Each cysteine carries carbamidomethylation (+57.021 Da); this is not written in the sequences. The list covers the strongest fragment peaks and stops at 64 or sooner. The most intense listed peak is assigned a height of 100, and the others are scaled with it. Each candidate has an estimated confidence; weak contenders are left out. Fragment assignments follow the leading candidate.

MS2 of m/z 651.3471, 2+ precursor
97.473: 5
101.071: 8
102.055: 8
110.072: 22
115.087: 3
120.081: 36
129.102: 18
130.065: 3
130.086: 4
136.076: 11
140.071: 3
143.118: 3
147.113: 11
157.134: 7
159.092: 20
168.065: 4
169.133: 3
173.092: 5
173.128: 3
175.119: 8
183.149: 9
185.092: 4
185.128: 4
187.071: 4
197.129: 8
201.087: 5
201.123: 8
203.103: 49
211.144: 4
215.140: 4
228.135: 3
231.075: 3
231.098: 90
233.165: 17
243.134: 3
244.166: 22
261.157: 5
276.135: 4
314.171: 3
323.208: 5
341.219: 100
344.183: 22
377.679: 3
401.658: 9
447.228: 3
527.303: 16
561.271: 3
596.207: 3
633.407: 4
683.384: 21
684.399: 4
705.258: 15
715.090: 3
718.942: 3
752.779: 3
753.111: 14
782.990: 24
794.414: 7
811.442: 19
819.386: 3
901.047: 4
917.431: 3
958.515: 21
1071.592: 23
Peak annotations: 101.071 immonium Q; 102.055 immonium E; 120.081 immonium F; 129.102 y1-H2O; 130.086 y1-NH3; 147.113 y1; 159.092 immonium W; 203.103 a2; 215.140 internal EL-CO; 231.098 b2; 243.134 internal EL; 244.166 y2; 276.135 internal FQ; 323.208 y3-H2O; 341.219 y3; 344.183 b3; 527.303 y4; 683.384 y6; 794.414 y7-NH3; 811.442 y7; 958.515 y8; 1071.592 y9
Top hit: TELFQGVWPPK
Estimated confidence: very high, 99%
Modified residues: none; Monoisotopic mass: 1300.6816 Da; Explained intensity: 66%; Cleavages seen: 8 of 10; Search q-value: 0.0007; Precursor neutral mass: 1300.680 Da; Order not fixed by the main ion series: T1-E2, G6-V7

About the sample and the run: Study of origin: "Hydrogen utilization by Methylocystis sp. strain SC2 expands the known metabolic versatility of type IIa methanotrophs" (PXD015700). Organism: Methylocystis hydrogenophila. Conditions of this sample: strain: SC2; material: cells. The protease here was trypsin. Tandem mass spectra were obtained on Q Exactive.